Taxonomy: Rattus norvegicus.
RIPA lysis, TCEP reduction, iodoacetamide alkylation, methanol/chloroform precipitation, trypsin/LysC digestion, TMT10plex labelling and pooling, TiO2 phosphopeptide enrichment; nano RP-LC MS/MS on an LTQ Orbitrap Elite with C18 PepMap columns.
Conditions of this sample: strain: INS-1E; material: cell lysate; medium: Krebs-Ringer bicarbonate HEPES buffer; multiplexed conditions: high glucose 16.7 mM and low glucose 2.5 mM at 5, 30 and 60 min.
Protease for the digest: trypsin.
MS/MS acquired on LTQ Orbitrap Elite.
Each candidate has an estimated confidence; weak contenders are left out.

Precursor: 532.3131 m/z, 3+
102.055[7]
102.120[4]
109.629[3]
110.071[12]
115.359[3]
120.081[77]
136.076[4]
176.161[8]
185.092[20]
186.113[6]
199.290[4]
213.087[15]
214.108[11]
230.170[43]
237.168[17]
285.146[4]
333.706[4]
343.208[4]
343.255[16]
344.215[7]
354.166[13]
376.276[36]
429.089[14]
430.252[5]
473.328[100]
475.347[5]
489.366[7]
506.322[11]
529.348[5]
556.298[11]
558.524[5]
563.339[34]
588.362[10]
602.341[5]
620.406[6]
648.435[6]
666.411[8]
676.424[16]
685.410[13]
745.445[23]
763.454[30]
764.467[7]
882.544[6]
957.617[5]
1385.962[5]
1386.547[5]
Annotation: y2 (473.328), imm F (120.081), tag ion (230.170), y1 (376.276), b3 (563.339), b5 (763.454), b5-H2O (745.445), int. PD-CO (185.092), y2^2 (237.168), b4 (676.424), b1 (343.255), int. PD (213.087), y4 (685.410), b2 (506.322), y3 (588.362), y4^2 (343.208), imm Y (136.076)
Peptide: [+229.1629]-IYGISFPDPK[+229.1629] [99%]
PTMs: a TMT 6/10/11-plex tag on the N-terminus and a TMT 6/10/11-plex tag on K10; Chemical formula: C71[13C]8H121N13[15N]2O19; Calculated monoisotopic mass: 1593.9172 Da; Precursor mass error: +0.2 ppm; Share of listed intensity explained: 71%; Bond coverage: 9 of 9; Neutral mass: 1593.917 Da; Order taken from the database: none